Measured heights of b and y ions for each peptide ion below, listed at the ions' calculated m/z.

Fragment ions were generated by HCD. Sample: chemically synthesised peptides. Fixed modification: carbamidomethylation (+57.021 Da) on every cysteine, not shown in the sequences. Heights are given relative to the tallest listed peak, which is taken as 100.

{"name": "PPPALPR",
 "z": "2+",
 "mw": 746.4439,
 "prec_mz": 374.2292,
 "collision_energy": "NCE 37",
 "msms": [[175.119, 9, "y1"], [195.113, 5, "b2"], [272.172, 18, "y2"], [277.176, 33, "y5^2"], [325.703, 9, "y6^2"], [385.256, 12, "y3"], [456.293, 32, "y4"], [553.346, 100, "y5"], [650.398, 22, "y6"]]}

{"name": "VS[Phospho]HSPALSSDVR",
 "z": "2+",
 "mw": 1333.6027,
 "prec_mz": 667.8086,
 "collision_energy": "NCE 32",
 "msms": [[175.119, 8, "y1"], [274.187, 59, "y2"], [422.730, 2, "y8^2"], [466.246, 1, "y9^2"], [476.246, 2, "y4"], [534.775, 4, "y10^2"], [563.278, 9, "y5"], [676.362, 6, "y6"], [747.400, 6, "y7"], [844.452, 100, "y8"], [931.484, 41, "y9"]]}

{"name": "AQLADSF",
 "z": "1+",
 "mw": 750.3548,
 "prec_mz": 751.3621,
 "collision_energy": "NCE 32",
 "msms": [[166.086, 4, "y1"], [200.103, 100, "b2"], [253.118, 10, "y2"], [313.187, 51, "b3"], [368.145, 5, "y3"], [384.224, 8, "b4"], [499.251, 4, "b5"], [552.266, 6, "y5"]]}

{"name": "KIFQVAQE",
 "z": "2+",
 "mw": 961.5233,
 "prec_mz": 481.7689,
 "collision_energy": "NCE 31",
 "msms": [[148.060, 100, "y1"], [242.186, 11, "b2"], [259.160, 13, "b4^2"], [308.694, 13, "b5^2"], [347.156, 15, "y3"], [389.255, 15, "b3"], [517.313, 62, "b4"], [616.382, 92, "b5"], [687.419, 78, "b6"], [815.477, 13, "b7"]]}

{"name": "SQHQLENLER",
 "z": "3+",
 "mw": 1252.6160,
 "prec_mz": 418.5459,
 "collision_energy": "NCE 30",
 "msms": [[175.119, 34, "y1"], [209.126, 4, "y3^2"], [216.098, 5, "b2"], [241.111, 5, "b4^2"], [297.653, 3, "b5^2"], [304.162, 44, "y2"], [353.157, 20, "b3"], [362.175, 2, "b6^2"], [417.246, 43, "y3"], [481.215, 44, "b4"], [519.770, 8, "y8^2"], [531.289, 100, "y4"], [594.299, 26, "b5"], [660.331, 29, "y5"], [723.342, 10, "b6"], [773.415, 5, "y6"], [837.385, 4, "b7"], [901.474, 4, "y7"]]}

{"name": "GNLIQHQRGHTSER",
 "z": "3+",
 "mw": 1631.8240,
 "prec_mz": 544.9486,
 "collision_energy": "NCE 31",
 "msms": [[172.072, 27, "b2"], [175.119, 12, "y1"], [285.156, 32, "b3"], [398.240, 5, "b4"], [421.715, 8, "y7^2"], [485.744, 20, "y8^2"], [492.241, 5, "y4"], [554.274, 45, "y9^2"], [571.302, 2, "b10^2"], [618.303, 100, "y10^2"], [674.845, 88, "y11^2"], [686.322, 5, "y6"], [729.863, 8, "b13^2"], [731.387, 27, "y12^2"]]}

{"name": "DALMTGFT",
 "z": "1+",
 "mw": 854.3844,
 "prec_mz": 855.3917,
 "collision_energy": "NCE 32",
 "msms": [[187.071, 32, "b2"], [267.134, 13, "y2"], [300.155, 100, "b3"], [425.203, 6, "y4"], [431.196, 9, "b4"], [532.244, 8, "b5"], [556.244, 5, "y5"], [589.265, 5, "b6"]]}